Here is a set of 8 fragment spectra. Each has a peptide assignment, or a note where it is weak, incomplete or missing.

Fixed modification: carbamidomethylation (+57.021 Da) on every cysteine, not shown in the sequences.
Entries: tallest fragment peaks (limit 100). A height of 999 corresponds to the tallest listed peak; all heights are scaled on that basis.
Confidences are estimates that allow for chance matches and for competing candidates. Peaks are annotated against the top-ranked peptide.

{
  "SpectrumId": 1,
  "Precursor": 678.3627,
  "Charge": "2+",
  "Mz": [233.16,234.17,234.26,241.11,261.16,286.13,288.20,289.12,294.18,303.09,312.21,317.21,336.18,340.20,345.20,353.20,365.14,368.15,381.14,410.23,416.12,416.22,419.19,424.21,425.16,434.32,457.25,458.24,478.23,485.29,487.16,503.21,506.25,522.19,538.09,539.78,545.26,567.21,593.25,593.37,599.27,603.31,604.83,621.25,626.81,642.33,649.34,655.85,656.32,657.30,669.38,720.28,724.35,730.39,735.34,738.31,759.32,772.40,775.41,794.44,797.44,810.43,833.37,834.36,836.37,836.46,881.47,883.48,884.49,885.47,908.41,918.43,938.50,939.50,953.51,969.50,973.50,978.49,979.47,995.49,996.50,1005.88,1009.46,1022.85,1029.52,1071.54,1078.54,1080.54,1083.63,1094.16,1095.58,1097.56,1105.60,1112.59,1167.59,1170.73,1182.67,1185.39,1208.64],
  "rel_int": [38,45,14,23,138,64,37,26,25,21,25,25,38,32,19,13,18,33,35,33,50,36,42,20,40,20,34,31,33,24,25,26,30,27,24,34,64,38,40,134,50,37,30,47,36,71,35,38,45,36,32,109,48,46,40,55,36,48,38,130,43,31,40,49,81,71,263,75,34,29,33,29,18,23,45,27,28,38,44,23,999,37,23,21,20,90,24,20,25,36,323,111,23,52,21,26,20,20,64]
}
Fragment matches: [(996.50, "y9"), (1095.58, "y10"), (881.47, "y8"), (261.16, "b2"), (593.37, "y5"), (794.44, "y7"), (1208.64, "y11"), (979.47, "y9-NH3"), (978.49, "y9-H2O"), (539.78, "y10-NH3^2"), (478.23, "internal-SNYL"), (908.41, "b8-H2O"), (604.83, "y11^2"), (317.21, "y3"), (1078.54, "b10-H2O"), (365.14, "internal-SNY")]
Peptide candidates:
- FLVDSSNYLGIK, probability 0.99
PTMs: none | Backbone bonds with an ion: 7 of 11 | From protein: Collagen alpha-5(VI) chain (Col6a5, A6H584) | Neutral mass: 1354.711 Da | Termini: one end was not made by the enzyme

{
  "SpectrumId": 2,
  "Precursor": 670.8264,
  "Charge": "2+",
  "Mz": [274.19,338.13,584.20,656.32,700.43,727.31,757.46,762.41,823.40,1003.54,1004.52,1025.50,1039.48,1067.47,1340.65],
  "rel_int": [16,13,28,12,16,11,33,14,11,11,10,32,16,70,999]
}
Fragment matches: [(1340.65, "prec"), (1067.47, "b10"), (757.46, "y7"), (1025.50, "y9"), (584.20, "b5"), (274.19, "y2"), (700.43, "y6"), (1039.48, "a10")]
Peptide candidates:
- SLDMDGIIAEVR plus a sodium ion in place of a proton (+21.982 Da), site not determined, probability 0.40
- another sequence or form, probability 0.60
Neutral mass: 1339.638 Da

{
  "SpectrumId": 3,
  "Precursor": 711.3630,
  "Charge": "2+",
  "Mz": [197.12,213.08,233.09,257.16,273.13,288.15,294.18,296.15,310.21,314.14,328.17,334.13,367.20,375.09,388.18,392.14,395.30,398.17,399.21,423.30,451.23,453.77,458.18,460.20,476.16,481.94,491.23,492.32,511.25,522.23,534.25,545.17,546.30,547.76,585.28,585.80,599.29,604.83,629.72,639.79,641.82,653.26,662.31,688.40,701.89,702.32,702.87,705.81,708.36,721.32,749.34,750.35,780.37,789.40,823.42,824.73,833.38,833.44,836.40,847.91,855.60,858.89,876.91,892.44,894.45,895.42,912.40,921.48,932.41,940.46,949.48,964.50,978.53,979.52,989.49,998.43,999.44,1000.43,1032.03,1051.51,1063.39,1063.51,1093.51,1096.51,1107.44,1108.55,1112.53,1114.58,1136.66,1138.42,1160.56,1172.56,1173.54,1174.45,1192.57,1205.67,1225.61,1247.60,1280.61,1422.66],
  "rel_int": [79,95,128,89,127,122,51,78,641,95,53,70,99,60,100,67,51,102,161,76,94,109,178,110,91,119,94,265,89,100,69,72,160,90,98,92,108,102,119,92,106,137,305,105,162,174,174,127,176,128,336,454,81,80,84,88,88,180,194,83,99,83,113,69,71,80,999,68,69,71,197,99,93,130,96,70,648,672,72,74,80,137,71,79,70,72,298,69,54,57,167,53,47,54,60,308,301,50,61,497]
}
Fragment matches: [(912.40, "y8"), (999.44, "y9"), (310.21, "b3"), (749.34, "y7"), (662.31, "y6"), (1225.61, "y11"), (1112.53, "y10"), (492.32, "b5-H2O"), (702.87, "prec-NH3^2"), (491.23, "y9-H2O^2"), (547.76, "y10-H2O^2"), (197.12, "b2"), (423.30, "b4"), (1247.60, "b12")]
Peptide candidates:
- [+26.0157]-VALLSYSPSESSR, probability 0.85
- another sequence or form, probability 0.15
PTMs: an acetaldehyde adduct on the N-terminus | Backbone bonds with an ion: 7 of 12 | From protein: Collagen alpha-5(VI) chain (Col6a5, A6H584) | Neutral mass: 1420.711 Da

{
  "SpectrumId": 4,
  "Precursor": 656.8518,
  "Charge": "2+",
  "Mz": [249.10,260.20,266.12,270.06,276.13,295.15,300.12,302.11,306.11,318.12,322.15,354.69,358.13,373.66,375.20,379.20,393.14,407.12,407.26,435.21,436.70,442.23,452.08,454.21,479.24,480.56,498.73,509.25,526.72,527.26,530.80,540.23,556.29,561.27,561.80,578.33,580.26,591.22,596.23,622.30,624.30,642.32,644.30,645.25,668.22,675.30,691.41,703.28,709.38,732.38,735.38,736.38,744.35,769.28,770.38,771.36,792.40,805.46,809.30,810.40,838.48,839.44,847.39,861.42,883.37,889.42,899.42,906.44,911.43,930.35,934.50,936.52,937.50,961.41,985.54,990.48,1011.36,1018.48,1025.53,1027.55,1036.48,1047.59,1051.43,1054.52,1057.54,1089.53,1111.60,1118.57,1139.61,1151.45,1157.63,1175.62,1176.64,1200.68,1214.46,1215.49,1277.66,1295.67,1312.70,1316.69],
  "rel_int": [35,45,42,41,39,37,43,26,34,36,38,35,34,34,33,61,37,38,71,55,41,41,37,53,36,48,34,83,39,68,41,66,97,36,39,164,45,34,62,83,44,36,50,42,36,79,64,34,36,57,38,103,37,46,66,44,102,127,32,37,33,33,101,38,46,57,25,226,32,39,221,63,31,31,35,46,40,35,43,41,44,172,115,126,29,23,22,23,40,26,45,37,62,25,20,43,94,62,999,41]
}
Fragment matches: [(1312.70, "prec"), (906.44, "b8"), (934.50, "y8"), (1047.59, "y9"), (578.33, "y5"), (805.46, "y7"), (792.40, "b7"), (622.30, "b5"), (407.26, "y3"), (527.26, "b9^2"), (691.41, "y6"), (889.42, "b8-NH3"), (1157.63, "y10-H2O"), (260.20, "y2"), (1036.48, "b9-NH3"), (266.12, "b2"), (735.38, "b6"), (1175.62, "y10"), (249.10, "b2-NH3")]
Peptide candidates:
- HQLENIGNFIK, probability 0.99
PTMs: none | Backbone bonds with an ion: 9 of 10 | From protein: Calponin-1 (Cnn1, Q08091) | Neutral mass: 1311.689 Da | Termini: one end was not made by the enzyme

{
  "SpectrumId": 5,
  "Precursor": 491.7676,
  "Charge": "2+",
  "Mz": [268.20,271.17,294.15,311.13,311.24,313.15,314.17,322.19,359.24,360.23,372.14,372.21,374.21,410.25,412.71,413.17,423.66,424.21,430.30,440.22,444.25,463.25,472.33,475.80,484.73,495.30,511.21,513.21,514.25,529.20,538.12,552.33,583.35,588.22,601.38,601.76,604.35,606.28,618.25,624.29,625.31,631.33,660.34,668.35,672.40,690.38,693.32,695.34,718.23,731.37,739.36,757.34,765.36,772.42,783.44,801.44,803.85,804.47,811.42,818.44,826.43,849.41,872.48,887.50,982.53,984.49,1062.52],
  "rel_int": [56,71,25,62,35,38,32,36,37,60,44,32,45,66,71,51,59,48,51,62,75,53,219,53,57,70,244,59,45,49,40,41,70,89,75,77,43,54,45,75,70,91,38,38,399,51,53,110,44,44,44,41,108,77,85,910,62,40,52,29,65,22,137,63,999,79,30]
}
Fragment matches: no ion series assigned
Peptide candidates: unknown
Neutral mass: 981.521 Da

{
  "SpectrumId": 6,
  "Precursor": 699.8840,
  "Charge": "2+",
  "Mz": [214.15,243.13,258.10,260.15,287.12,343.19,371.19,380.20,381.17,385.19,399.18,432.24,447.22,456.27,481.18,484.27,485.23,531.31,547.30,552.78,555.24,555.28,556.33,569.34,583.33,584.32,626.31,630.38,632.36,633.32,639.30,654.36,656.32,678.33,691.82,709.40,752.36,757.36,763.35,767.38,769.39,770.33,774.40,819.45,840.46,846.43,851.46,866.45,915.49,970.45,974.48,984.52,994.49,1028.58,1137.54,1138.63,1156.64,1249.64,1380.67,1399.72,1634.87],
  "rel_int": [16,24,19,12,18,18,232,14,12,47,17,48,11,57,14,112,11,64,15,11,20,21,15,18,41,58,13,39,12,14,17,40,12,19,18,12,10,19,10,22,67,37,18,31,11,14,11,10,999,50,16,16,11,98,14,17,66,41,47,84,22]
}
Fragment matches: [(915.49, "y9"), (371.19, "b3"), (484.27, "b4"), (1028.58, "y10"), (769.39, "b7"), (1156.64, "y11"), (531.31, "y5"), (432.24, "y4"), (385.19, "internal-PGMV"), (583.33, "internal-PGMVVV"), (630.38, "y6"), (243.13, "b2"), (343.19, "a3"), (1138.63, "y11-H2O"), (752.36, "b7-NH3")]
Peptide candidates:
- LEQIPGMVVVADK, probability 0.99
PTMs: none | Backbone bonds with an ion: 6 of 12 | From protein: Putative phospholipase B-like 2 (Plbd2, Q3TCN2) | Neutral mass: 1397.753 Da | Termini: one end was not made by the enzyme

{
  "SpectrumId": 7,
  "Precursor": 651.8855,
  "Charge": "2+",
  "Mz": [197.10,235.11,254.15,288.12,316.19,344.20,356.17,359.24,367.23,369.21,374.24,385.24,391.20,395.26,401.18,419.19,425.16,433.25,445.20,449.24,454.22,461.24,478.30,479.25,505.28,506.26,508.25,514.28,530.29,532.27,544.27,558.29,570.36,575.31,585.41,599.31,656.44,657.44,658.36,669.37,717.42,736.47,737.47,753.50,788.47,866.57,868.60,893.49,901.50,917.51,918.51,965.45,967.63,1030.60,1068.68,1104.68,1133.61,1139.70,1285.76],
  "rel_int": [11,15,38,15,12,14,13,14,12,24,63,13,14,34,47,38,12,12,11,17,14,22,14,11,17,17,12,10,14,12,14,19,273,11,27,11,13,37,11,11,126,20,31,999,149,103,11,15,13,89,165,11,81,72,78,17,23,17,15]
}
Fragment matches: [(753.50, "y7"), (570.36, "y11^2"), (866.57, "y8"), (967.63, "y9"), (1068.68, "y10"), (419.19, "b4-H2O"), (585.41, "y5"), (736.47, "y7-NH3"), (1139.70, "y11"), (235.11, "b2"), (359.24, "y3"), (656.44, "y6"), (532.27, "b5-H2O")]
Peptide candidates:
- YATTLPALLLAR, probability 0.90
PTMs: none | Backbone bonds with an ion: 8 of 11 | From protein: Thioredoxin domain-containing protein 16 (Txndc16, Q7TN22) | Neutral mass: 1301.756 Da

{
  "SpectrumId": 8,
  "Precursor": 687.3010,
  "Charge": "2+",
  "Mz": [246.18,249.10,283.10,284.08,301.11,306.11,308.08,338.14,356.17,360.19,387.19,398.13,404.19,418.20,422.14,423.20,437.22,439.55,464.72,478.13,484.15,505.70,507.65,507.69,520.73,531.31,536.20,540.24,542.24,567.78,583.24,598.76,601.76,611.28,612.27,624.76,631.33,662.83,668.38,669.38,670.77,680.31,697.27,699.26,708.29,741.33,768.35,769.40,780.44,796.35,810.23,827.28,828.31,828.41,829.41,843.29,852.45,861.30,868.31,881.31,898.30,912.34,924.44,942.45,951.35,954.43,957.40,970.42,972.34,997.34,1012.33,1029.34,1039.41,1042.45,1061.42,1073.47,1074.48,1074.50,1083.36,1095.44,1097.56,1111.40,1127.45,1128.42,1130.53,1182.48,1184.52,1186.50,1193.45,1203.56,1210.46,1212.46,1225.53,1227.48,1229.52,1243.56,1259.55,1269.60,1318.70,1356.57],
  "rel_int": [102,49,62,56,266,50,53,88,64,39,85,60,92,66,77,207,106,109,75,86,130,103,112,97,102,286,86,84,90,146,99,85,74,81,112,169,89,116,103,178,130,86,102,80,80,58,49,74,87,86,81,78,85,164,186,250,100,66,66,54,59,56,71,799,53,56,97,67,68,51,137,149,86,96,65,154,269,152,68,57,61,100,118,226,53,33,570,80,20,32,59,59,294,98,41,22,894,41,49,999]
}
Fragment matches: [(942.45, "y8"), (1184.52, "y10-NH3"), (531.31, "y5"), (301.11, "b3"), (843.29, "b7"), (1128.42, "b10"), (423.20, "internal-HEGV"), (828.41, "y7"), (1073.47, "y9"), (1029.34, "b9"), (1012.33, "b9-NH3"), (668.38, "y6"), (246.18, "y2"), (1111.40, "b10-NH3"), (1227.48, "b11"), (924.44, "y8-H2O"), (972.34, "b8"), (283.10, "b3-H2O"), (1210.46, "b11-NH3")]
Peptide candidates:
- N[+0.9840]GQMNCHEGVVK, probability 0.90
- NGQ[+0.9840]MNCHEGVVK, probability 0.10
Too few site-determining ions to place the modification firmly.
PTMs: deamidation on N1 | Backbone bonds with an ion: 9 of 11 | From protein: Ribonuclease 4 (Rnase4, Q9JJH1) | Neutral mass: 1372.587 Da

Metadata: The sample was prepared from Mus musculus. Proteins were proteolysed with trypsin. The instrument was timsTOF Pro. These are deconvoluted peaks, so an ion of higher charge, the precursor included, can appear at its 1+ m/z.